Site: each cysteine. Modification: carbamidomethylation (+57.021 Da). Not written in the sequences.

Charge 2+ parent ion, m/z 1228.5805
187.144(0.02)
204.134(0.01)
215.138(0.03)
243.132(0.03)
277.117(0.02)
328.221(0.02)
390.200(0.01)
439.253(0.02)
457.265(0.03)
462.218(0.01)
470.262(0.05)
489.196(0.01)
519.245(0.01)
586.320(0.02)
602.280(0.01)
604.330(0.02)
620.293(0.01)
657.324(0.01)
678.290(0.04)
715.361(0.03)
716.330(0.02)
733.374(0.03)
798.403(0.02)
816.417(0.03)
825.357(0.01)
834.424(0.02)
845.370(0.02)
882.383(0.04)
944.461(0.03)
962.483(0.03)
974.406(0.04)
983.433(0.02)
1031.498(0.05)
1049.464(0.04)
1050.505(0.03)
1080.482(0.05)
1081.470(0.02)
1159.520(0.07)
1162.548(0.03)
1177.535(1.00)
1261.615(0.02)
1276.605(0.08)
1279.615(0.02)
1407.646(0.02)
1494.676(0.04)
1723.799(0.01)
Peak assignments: 204.134 y2, 462.218 y4, 678.290 y6, 825.357 y7, 882.383 y8, 983.433 y9, 1080.482 y10, 1177.535 y11, 1276.605 y12, 1407.646 y13, 1494.676 y14, 1723.799 y16, 215.138 b2, 328.221 b3, 457.265 b4, 604.330 b5, 733.374 b6, 834.424 b7, 962.483 b8, 1279.615 b11, 1159.520 y11-18, 439.253 b4-18, 586.320 b5-18, 715.361 b6-18, 816.417 b7-18, 944.461 b8-18, 1031.498 b9-18, 1162.548 b10-18, 1261.615 b11-18, 187.144 a2, 243.132 internal LE, 277.117 internal EF, 390.200 internal LEF, 519.245 internal LEFE
Interpretation: TLLEFETQSMVPPTGFSEEEGK
ID confidence: 99%
Chemical formula: C108H166N24O39S; Monoisotopic mass: 2455.1465 Da; Backbone bonds with an ion: 17 of 21; Precursor neutral mass: 2455.146 Da

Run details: Source species: Homo sapiens. Cleaved with trypsin. For these spectra the fragmentation method was HCD.